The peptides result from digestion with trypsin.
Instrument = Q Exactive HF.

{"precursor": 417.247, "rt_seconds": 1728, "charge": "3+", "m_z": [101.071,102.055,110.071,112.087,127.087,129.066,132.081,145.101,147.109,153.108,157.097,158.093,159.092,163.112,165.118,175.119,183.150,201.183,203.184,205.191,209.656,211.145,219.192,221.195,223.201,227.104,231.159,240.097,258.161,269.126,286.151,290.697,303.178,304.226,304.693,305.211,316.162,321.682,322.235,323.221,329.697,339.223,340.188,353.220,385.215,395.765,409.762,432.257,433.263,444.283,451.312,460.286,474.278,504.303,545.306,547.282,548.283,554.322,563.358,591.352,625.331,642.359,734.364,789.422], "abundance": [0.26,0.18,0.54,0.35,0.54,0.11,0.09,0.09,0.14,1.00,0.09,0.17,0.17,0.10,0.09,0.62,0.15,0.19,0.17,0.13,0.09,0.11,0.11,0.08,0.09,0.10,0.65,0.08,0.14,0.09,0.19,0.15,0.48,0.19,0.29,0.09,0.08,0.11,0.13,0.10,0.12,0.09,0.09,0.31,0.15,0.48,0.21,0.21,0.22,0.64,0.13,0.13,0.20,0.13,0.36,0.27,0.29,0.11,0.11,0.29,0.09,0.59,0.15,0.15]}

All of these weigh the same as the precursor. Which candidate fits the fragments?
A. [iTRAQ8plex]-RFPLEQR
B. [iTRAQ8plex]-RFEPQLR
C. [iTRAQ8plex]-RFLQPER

The answer is A, [iTRAQ8plex]-RFPLEQR. b and y ion matches: 11 for A, 6 for B and 6 for C.

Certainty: confident, 99%
Peak annotations:
231.159  b(1)^2+
175.119  y(1)
642.359  y(5)
303.178  y(2)
545.306  y(4)
112.087  Imm-R-NH3
353.220  b(3)^2+
304.693  b(2)^2+
591.352  b(2)-NH3
101.071  Imm-Q
409.762  b(4)^2+
474.278  b(5)^2+
286.151  y(2)-NH3
102.055  Imm-E
158.093  y(1)-NH3
789.422  y(6)
321.682  y(5)^2+
340.188  internal PLE
305.211  intact tag
625.331  y(5)-NH3